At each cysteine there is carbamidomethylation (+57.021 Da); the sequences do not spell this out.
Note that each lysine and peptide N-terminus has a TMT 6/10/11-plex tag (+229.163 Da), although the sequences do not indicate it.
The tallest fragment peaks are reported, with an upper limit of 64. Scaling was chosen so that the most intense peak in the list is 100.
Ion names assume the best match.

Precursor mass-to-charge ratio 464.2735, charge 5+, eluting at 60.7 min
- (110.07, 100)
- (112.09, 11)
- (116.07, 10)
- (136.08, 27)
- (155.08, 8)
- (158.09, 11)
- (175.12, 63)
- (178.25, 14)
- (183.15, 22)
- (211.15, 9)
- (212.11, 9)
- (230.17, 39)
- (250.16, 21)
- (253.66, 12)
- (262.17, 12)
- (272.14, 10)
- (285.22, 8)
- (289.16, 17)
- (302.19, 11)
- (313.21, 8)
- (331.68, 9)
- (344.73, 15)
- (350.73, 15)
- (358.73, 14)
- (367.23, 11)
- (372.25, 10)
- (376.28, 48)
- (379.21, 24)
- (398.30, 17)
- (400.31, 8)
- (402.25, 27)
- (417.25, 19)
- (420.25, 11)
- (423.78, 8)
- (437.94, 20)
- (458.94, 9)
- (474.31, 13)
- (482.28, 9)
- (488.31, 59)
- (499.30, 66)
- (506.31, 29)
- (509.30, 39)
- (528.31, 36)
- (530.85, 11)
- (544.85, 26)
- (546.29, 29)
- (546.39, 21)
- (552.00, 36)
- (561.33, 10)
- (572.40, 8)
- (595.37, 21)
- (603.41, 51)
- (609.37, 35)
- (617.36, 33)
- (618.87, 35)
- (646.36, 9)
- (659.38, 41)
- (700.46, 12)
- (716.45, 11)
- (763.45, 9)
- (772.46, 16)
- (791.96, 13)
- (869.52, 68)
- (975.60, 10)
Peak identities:
m/z 110.07: H immonium
m/z 499.30: y4
m/z 175.12: y1
m/z 230.17: whole tag
m/z 509.30: b10+++
m/z 528.31: b11+++
m/z 402.25: y3
m/z 250.16: y4++
m/z 437.94: b8+++
m/z 289.16: y2
m/z 791.96: b11++
m/z 112.09: R-NH3 immonium
m/z 158.09: y1-NH3
m/z 420.25: b6++
m/z 272.14: y2-NH3
m/z 561.33: b12+++
m/z 372.25: b2
m/z 482.28: y4-NH3
m/z 763.45: b10++
Likeliest peptide: AAVRPDKDVDGVHPINR (99%)
Mods: only the fixed ones | Chemical formula: C95[13C]8H171N29[15N]2O29 | Calculated monoisotopic mass: 2316.3068 Da | Precursor error: +10.5 ppm | Protein match: Bifunctional protein FolD 2 (folD2, Q24UZ7) | Residues: 110-126 | Organism: Desulfitobacterium hafniense | Precursor neutral mass: 2316.331 Da | Peptide ends: one end was not made by the enzyme | Stretches of unproven order: A1-A2, V3-D6, K7-D8, V9-D10

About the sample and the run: Sample source (organism): Desulfitobacterium hafniense DCB-2. Protein digestion was performed with trypsin. Mass spectrometer Orbitrap Fusion Lumos, fragmentation HCD.